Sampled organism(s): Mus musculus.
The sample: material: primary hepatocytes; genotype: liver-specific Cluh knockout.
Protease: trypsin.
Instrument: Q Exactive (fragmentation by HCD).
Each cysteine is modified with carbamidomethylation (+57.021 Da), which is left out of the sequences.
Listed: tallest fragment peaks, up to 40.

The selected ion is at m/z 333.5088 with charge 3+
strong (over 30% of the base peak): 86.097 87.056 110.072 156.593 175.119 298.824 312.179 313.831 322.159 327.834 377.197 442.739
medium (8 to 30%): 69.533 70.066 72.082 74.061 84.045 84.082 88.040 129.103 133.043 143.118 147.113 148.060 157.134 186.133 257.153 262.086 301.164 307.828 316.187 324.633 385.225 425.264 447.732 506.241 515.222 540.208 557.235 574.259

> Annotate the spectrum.
175.119,y1 +R
312.179,y2 +H
156.593,y2++
425.264,y3 +L
385.225,y6++ +RTS
257.153,y6+++
442.739,y7++ +D
574.259,b5
557.235,b5-NH3
87.056,a1
327.834,parent-NH3+++
74.061,imm. T
86.097,imm. L/I
88.040,imm. D
110.072,imm. H

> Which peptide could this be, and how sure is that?
NDRTSLHR - confident, 99%